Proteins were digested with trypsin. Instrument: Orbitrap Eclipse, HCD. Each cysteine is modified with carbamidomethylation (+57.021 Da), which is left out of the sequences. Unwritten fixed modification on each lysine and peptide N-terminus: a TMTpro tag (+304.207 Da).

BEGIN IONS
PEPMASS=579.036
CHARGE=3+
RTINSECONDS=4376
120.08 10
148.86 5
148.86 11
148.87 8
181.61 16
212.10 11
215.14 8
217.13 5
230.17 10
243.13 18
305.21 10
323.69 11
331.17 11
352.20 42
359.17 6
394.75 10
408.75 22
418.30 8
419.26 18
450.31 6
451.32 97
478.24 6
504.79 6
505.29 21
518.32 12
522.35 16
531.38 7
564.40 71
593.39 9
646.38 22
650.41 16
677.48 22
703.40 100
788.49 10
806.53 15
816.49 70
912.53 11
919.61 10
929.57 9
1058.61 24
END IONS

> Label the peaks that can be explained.
y(1): 451.32
y(2): 564.40
y(3): 677.48
y(4): 806.53
y(5): 919.61
b(1): 419.26
b(2): 518.32
b(3): 646.38
b(4): 703.40
b(5): 816.49
b(6): 929.57
b(7): 1058.61
y(9)-NH3(2+): 650.41
a(5): 788.49
int. IE-CO: 215.14
int. IE: 243.13
tag ion: 305.21

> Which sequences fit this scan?
NVQGIIEILK (confidence 99%)

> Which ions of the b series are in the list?
b1, b2, b3, b4, b5, b6 and b7.

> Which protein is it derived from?
Leucine-rich PPR motif-containing protein, mitochondrial (LRPPRC, P42704), residues 454 to 463.